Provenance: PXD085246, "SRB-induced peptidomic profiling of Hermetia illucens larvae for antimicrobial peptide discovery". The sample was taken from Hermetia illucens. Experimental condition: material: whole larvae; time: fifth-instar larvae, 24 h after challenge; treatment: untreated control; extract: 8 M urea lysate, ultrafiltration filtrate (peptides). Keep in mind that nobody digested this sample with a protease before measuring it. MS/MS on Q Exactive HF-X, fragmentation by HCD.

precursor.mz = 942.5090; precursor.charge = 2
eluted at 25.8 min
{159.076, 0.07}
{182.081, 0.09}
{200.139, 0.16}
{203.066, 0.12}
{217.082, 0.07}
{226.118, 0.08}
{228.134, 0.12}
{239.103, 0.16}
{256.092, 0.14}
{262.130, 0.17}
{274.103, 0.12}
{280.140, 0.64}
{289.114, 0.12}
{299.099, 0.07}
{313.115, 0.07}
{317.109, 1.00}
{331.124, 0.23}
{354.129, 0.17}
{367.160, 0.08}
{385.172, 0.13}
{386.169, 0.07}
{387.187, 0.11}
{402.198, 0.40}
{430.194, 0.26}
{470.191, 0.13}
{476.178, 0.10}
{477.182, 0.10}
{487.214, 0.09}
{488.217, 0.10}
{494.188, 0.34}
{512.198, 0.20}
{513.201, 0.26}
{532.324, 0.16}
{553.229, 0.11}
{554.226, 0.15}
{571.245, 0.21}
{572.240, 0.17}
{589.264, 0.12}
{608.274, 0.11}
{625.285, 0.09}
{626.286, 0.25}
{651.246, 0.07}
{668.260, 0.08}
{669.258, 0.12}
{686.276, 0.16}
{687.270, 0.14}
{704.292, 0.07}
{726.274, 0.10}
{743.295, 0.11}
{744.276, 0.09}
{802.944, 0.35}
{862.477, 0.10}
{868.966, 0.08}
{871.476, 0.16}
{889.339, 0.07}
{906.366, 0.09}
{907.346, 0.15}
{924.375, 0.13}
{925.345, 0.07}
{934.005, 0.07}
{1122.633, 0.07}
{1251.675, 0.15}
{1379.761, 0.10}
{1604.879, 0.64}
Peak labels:
y4 532.324
y9 1122.633
y10 1251.675
y11 1379.761
y13 1604.879
y13^2 802.944
y14^2 871.476
b3 280.140
y14-H2O^2 862.477
b3-H2O 262.130
p-NH3^2 934.005
internal KEE 387.187
Call: AAHPQKEEYVAKPLRF
ID confidence: 90%
Formula: C87H134N24O23 | Bonds covered: 6 of 15 | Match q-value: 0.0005 | From protein: Pupal cuticle protein Edg-78E (HERILL_LOCUS13156, A0A7R8V1D0) | Position in protein: 116-131 | Species: Hermetia illucens